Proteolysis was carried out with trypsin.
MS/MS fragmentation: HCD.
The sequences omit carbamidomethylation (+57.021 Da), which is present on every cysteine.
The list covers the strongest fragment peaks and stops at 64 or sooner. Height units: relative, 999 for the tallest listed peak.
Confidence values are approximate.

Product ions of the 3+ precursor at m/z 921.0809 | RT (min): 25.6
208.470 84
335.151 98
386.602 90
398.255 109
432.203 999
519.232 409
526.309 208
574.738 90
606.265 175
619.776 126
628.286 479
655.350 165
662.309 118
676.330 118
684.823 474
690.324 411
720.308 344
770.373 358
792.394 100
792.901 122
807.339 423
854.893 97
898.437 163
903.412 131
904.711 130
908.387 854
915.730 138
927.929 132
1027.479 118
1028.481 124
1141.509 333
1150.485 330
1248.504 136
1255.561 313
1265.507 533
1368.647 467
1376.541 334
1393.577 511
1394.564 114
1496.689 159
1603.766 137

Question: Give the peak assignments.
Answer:
335.151	y2 +CR
432.203	y3 +P
519.232	y4 +S
606.265	y5 +S
720.308	y6 +N
807.339	y7 +S
908.387	y8 +T
1150.485	y10 +NQ
1265.507	y11 +D
1393.577	y12 +Q
398.255	b3 +RQL
526.309	b4 +Q
655.350	b5 +E
770.373	b6 +D
898.437	b7 +Q
1027.479	b8 +E
1141.509	b9 +N
1255.561	b10 +N
628.286	b10^2
1368.647	b11 +L
684.823	b11^2
1496.689	b12 +Q
1376.541	y12-NH3
619.776	b10-NH3^2
1028.481	b8+i

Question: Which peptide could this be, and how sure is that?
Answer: RQLQEDQENNLQDNQTSNSSPCR (very high)

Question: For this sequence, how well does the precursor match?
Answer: m/z (calc) = 921.0779; error = +3.3 ppm.

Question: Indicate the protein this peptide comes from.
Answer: PHD finger protein 3 (PHF3, Q92576), residues 1595 to 1617.

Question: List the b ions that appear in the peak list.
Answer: b3, b4, b5, b6, b7, b8, b9, b10, b11 and b12.